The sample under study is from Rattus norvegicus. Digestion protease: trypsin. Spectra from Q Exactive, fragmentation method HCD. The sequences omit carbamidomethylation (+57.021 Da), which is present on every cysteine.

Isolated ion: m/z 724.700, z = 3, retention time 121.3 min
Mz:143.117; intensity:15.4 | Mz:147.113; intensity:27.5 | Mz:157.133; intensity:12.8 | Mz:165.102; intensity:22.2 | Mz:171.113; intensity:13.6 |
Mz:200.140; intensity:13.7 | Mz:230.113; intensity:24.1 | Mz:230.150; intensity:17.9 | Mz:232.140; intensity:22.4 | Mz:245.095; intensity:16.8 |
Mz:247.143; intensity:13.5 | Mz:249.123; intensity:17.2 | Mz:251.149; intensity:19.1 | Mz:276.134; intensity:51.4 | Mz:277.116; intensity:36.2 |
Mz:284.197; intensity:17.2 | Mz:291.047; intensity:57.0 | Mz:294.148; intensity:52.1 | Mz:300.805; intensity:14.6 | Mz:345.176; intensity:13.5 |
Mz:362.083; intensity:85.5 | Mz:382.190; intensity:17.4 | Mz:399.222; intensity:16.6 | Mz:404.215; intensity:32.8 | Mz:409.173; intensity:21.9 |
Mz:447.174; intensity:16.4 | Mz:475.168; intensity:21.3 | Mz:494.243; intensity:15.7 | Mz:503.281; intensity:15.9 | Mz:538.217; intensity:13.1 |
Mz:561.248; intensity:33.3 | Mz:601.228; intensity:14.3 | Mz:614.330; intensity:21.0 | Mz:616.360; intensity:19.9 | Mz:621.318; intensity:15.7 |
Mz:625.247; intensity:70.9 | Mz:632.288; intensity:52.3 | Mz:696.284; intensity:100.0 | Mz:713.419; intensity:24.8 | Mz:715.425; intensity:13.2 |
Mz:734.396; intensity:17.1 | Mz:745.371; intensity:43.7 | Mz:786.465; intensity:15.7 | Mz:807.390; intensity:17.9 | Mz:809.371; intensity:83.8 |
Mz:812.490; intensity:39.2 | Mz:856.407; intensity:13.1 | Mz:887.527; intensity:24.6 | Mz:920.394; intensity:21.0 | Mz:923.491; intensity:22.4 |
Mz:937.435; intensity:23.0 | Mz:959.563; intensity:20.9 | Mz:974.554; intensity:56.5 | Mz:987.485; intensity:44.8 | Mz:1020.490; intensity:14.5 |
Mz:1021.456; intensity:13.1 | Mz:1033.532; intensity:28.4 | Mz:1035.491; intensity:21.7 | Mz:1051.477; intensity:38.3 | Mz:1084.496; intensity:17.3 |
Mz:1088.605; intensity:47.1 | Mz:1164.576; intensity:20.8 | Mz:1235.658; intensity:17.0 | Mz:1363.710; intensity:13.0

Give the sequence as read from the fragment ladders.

Precursor m/z 724.700 at 3+ works out to 2171.078 Da neutral mass.

Beginning at water plus a proton (19.018), read the y ions from the C-terminus:
y1 147.113: +128.095 = K
y2 294.148: +147.035 = M(+15.99)
y3 409.173: +115.025 = D
y4 538.217: +129.044 = E
y5 625.247: +87.030 = S
y6 696.284: +71.037 = A
y7 809.371: +113.087 = L/I
y8 937.435: +128.064 = Q
y9 1084.496: +147.061 = F
Beyond the last y ion, up to the whole peptide (MH+): 1087.59 = residues left unassigned

b ions in order from the N-terminus, measured from a proton (1.007):
b 713.419: +712.412 = residues left unassigned
b 812.490: +99.071 = V
b 959.563: +147.073 = F
b 1088.605: +129.042 = E
b 1235.658: +147.053 = F
b 1363.710: +128.052 = Q

Sequence with mass gaps: (712.412 Da)VFEFQLASEDM[Oxidation]K. L = Leu or Ile.

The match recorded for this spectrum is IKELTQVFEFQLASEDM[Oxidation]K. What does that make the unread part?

The gap of 712.412 is IKELTQ, calculated 712.412.
Calculated mass 2171.082 Da; observed 2171.078 Da.

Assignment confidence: very strong, 99%
Ions assigned: 147.113 [y1], 230.150 [y2-CH4SO], 294.148 [y2], 345.176 [y3-CH4SO], 409.173 [y3], 538.217 [y4], 561.248 [y5-CH4SO], 625.247 [y5], 632.288 [y6-CH4SO], 696.284 [y6], 713.419 [b6], 745.371 [y7-CH4SO], 809.371 [y7], 812.490 [b7], 920.394 [y8-NH3], 937.435 [y8], 959.563 [b8], 1084.496 [y9], 1088.605 [b9], 1235.658 [b10], 1363.710 [b11]